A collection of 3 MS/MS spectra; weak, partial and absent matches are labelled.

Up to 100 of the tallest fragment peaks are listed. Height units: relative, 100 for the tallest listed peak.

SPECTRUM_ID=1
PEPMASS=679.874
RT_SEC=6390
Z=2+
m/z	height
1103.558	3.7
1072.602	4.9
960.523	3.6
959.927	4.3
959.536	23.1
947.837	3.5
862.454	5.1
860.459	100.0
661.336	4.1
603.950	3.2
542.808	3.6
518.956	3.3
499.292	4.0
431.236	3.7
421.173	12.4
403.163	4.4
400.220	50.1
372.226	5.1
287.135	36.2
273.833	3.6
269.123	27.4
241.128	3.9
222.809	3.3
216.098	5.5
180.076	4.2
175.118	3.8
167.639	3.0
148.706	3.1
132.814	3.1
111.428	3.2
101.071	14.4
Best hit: [+57.0215]-ASAIVPSGASTGKR (confidence 0.40)
Explained peaks:
860.459: y9+
400.220: b4+
287.135: b3+
269.123: b3-H2O+
959.536: y10+
101.071: a1+
216.098: b2+
372.226: a4+
1072.602: y11+
499.292: b5+
175.118: y1+

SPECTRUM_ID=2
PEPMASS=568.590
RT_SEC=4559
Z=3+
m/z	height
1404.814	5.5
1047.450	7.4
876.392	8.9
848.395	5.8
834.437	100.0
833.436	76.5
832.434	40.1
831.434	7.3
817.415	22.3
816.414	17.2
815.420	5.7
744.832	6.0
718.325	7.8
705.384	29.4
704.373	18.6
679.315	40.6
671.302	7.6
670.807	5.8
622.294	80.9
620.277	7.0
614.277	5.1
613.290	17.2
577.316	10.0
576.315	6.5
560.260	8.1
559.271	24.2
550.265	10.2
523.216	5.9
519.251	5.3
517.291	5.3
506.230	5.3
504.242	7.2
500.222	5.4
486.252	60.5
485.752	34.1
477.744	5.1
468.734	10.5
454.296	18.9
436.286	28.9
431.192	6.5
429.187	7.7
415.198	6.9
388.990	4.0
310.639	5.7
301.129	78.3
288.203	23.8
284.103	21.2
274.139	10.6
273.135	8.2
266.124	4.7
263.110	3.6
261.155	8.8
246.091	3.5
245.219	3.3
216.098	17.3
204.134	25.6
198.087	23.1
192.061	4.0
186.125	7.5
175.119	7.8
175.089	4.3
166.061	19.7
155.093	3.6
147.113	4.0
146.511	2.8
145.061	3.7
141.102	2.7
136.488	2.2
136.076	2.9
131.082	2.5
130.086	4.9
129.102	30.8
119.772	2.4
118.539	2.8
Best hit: GSAMNPVDH[+57.0215]PHGGGEGK (confidence 0.30); else GSAMNPVDHPH[+57.0215]GGGEGK (confidence 0.30); else GSAMNPVD[+57.0215]HPHGGGEGK (confidence 0.05)
The peaks do not settle the modification site.
Explained peaks (top candidate):
622.294: y12++
679.315: y13++
129.102: y1-H2O+
204.134: y2+
198.087: b3-H2O+
216.098: b3+
613.290: y12-H2O++
186.125: y2-H2O+
1047.450: y10+
504.242: y6+
620.277: b12-H2O++
744.832: y14++
670.807: y13-NH3++
130.086: y1-NH3+
147.113: y1+
145.061: b2+

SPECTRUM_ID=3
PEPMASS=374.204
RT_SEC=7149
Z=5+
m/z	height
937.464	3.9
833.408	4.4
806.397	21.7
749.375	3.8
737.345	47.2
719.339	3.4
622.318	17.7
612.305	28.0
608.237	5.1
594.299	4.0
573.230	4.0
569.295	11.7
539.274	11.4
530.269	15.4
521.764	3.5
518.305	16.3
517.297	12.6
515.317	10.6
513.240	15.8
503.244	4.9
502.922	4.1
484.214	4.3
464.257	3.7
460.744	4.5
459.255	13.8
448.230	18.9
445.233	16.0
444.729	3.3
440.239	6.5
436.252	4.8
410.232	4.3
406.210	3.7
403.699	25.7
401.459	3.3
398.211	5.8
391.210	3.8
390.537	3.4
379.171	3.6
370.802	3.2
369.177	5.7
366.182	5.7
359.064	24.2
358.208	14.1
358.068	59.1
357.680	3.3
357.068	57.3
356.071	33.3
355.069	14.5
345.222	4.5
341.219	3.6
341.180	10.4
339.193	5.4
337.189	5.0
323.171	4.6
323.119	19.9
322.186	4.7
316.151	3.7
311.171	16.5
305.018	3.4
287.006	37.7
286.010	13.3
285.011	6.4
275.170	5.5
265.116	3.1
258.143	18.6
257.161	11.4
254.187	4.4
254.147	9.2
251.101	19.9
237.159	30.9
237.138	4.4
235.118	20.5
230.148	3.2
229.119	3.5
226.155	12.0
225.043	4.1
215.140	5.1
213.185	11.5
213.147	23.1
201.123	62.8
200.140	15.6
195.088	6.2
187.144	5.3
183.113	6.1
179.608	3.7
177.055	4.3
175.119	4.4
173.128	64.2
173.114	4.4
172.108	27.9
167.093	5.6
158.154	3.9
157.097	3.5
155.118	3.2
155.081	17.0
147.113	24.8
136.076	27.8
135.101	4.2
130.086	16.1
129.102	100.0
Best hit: TKPHVNIGTIGHVDH[+57.0215]GK (confidence 0.40)
Explained peaks:
129.102: y1-H2O+
612.305: y5+
403.699: y7++
147.113: y1+
806.397: y7+
130.086: y1-NH3+
513.240: y4+
530.269: y10-H2O++
539.274: y10++
398.211: y3+
366.182: y6-H2O++
339.193: b6++
594.299: y5-H2O+
749.375: y6+
464.257: b4+
230.148: b2+
370.802: precursor-NH3^5

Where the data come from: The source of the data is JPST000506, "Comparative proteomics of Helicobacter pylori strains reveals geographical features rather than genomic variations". Proteins were cut into peptides with trypsin.